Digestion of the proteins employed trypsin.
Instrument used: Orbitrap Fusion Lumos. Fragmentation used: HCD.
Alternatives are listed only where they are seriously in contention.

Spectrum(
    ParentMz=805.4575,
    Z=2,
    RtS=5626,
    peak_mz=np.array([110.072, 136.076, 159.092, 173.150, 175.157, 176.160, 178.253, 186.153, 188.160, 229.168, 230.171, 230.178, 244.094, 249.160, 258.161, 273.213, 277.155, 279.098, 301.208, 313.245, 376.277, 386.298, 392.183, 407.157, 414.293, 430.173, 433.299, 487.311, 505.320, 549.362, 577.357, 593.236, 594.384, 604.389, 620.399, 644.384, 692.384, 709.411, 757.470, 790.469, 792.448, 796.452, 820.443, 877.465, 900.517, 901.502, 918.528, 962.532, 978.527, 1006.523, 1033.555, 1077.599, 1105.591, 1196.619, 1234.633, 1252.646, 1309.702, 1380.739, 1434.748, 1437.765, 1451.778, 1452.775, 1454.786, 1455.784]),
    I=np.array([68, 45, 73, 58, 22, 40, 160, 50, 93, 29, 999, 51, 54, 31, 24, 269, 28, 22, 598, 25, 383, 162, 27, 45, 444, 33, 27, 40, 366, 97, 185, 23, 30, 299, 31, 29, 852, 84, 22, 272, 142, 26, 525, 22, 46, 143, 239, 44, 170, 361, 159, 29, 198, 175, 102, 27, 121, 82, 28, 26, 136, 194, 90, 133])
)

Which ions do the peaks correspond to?
136.076 → Y immonium
159.092 → W immonium
230.171 → tag ion
244.094 → int(DQ)
249.160 → int(LY-28)
273.213 → a1
277.155 → int(LY)
279.098 → int(YD)
301.208 → b1
376.277 → y1
386.298 → a2
392.183 → int(LYD)
407.157 → int(YDQ)
414.293 → b2
430.173 → int(DQW)
487.311 → y2-18
505.320 → y2
549.362 → a3
577.357 → b3
593.236 → int(YDQW)
604.389 → y3
692.384 → b4
790.469 → y4
792.448 → a5
796.452 → parent-18^2
820.443 → b5
900.517 → y5-18
901.502 → y5-17
918.528 → y5
978.527 → a6
1006.523 → b6
1033.555 → y6
1077.599 → a7
1105.591 → b7
1196.619 → y7
1234.633 → b8
1309.702 → y8

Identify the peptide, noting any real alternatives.
(tmt)-ALYDQWVEK(tmt)
Probability: 99%

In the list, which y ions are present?
y1, y2, y3, y4, y5, y6, y7 and y8.

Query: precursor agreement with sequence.
Calculation gives m/z 805.4531, hence an error of +5.4 ppm.